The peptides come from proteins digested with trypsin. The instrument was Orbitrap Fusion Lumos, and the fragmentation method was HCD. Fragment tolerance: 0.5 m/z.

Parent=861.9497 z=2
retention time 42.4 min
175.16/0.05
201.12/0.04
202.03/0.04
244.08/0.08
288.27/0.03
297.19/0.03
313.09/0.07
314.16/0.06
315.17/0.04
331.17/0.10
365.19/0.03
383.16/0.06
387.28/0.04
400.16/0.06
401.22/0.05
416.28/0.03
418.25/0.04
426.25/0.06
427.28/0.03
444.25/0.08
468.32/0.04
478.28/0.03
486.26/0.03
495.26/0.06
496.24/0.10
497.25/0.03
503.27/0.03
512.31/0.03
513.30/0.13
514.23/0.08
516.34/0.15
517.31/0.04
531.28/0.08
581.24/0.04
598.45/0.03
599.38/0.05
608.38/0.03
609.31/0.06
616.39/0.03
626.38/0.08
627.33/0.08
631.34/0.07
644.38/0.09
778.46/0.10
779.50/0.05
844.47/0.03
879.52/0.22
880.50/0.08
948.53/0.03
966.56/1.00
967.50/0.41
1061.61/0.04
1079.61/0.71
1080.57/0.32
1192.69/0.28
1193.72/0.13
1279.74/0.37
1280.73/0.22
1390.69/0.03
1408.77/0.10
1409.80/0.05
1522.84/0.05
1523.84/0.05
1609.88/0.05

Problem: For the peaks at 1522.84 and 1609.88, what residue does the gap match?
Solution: Taking the difference yields 87.04, in agreement with serine (S), residue mass 87.03.

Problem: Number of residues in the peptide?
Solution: The peptide has 15 residues.

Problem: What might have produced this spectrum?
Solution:
1. ISNESLISTFDEVLR (high)

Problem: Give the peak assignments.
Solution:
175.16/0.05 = y(1)
201.12/0.04 = b(2)
202.03/0.04 = ?
244.08/0.08 = ?
288.27/0.03 = y(2)
297.19/0.03 = b(3)-18
313.09/0.07 = ?
314.16/0.06 = ?
315.17/0.04 = b(3)
331.17/0.10 = ?
365.19/0.03 = ?
383.16/0.06 = ?
387.28/0.04 = y(3)
400.16/0.06 = ?
401.22/0.05 = ?
416.28/0.03 = a(4)
418.25/0.04 = ?
426.25/0.06 = b(4)-18
427.28/0.03 = ?
444.25/0.08 = b(4)
468.32/0.04 = ?
478.28/0.03 = ?
486.26/0.03 = ?
495.26/0.06 = ?
496.24/0.10 = ?
497.25/0.03 = ?
503.27/0.03 = a(5)
512.31/0.03 = ?
513.30/0.13 = b(5)-18
514.23/0.08 = ?
516.34/0.15 = y(4)
517.31/0.04 = y(4)+i
531.28/0.08 = b(5)
581.24/0.04 = ?
598.45/0.03 = ?
599.38/0.05 = ?
608.38/0.03 = ?
609.31/0.06 = ?
616.39/0.03 = a(6)
626.38/0.08 = b(6)-18
627.33/0.08 = ?
631.34/0.07 = y(5)
644.38/0.09 = b(6)
778.46/0.10 = y(6)
779.50/0.05 = y(6)+i
844.47/0.03 = b(8)
879.52/0.22 = y(7)
880.50/0.08 = y(7)+i
948.53/0.03 = y(8)-18
966.56/1.00 = y(8)
967.50/0.41 = y(8)+i
1061.61/0.04 = y(9)-18
1079.61/0.71 = y(9)
1080.57/0.32 = y(9)+i
1192.69/0.28 = y(10)
1193.72/0.13 = y(10)+i
1279.74/0.37 = y(11)
1280.73/0.22 = y(11)+i
1390.69/0.03 = y(12)-18
1408.77/0.10 = y(12)
1409.80/0.05 = y(12)+i
1522.84/0.05 = y(13)
1523.84/0.05 = y(13)+i
1609.88/0.05 = y(14)

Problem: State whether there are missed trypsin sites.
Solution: Missed sites: 0.

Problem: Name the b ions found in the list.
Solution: b2, b3, b4, b5, b6 and b8.

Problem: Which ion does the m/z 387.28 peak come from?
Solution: The annotation at m/z 387.28 is y(3), which stands for the last 3 residues (VLR), charge 1+.